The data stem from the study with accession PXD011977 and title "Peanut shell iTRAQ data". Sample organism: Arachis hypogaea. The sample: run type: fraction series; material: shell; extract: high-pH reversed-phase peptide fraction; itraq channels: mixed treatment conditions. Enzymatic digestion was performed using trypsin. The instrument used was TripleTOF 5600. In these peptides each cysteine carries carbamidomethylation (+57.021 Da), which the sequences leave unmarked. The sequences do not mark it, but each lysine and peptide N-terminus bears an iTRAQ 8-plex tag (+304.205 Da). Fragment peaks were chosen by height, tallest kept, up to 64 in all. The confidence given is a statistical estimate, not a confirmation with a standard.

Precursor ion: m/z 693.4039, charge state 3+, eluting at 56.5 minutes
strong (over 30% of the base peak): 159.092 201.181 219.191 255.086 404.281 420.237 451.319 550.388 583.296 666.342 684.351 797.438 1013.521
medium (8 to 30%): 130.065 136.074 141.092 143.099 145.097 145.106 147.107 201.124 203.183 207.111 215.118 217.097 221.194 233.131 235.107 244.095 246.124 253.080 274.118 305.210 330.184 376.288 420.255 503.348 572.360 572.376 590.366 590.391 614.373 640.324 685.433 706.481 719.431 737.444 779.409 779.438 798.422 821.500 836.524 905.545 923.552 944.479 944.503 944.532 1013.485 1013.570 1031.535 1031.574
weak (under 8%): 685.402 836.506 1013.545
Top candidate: DYTIFSLIDGVVK, probability 0.99
Modified residues: only the fixed ones | Elemental formula: C83[13C]14H156N20[15N]2O27 | Precursor error: -1.1 ppm | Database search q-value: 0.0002
Peak identities: Imm-Y 136.074; SL internal 201.124; FS-CO internal 207.111; FS-H2O internal 217.097; FS internal 235.107; b1 420.237; y1 451.319; y2 550.388; b2 583.296; b3-H2O 666.342; b3 684.351; y4 706.481; b4-H2O 779.438; b4 797.438; y5 821.500; b5 944.503; b6-H2O 1013.521; b6 1031.535